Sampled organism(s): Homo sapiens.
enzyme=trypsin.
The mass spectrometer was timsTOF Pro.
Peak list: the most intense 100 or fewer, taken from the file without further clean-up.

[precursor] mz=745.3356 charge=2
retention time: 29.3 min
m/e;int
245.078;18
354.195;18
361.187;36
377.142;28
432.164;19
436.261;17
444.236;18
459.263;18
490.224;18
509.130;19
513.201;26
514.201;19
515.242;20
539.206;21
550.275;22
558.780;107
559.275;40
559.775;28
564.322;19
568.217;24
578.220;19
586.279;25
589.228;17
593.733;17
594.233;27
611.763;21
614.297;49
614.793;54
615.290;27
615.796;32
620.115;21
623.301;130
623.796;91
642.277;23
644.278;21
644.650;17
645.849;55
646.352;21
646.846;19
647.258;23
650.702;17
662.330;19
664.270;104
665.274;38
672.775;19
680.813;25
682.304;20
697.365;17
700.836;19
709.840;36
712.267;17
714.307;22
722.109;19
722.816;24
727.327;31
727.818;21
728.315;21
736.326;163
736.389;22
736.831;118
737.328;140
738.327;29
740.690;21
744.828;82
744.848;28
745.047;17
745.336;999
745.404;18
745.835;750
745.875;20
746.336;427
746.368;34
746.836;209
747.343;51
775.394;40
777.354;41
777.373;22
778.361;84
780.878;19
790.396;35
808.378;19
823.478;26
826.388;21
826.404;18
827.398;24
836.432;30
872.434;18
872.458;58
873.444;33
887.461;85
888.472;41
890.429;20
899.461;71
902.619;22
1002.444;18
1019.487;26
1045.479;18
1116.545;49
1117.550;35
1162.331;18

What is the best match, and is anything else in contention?
EDEPNKIC(+71.04)EADR, near certain

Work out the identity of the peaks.
245.078 [b2], 361.187 [y3], 490.224 [y4], 550.275 [y9-NH3²⁺], 558.780 [y9²⁺], 614.297 [y10-H2O²⁺], 614.793 [y10-NH3²⁺], 615.290 [y10-NH3²⁺ M+1], 615.796 [y10-NH3²⁺ M+2], 623.301 [y10²⁺], 664.270 [y5], 665.274 [y5 M+1], 680.813 [y11²⁺], 736.326 [parent-H2O²⁺], 736.831 [parent-H2O²⁺ M+1], 737.328 [parent-H2O²⁺ M+2], 745.336 [parent²⁺], 745.835 [parent²⁺ M+1], 746.336 [parent²⁺ M+2], 746.836 [parent²⁺ M+3], 777.354 [y6], 808.378 [b7-H2O], 826.388 [b7], 1019.487 [y8], 1116.545 [y9], 1117.550 [y9 M+1]

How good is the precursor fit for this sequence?
The calculated m/z is 745.3330, so the error is +3.5 ppm.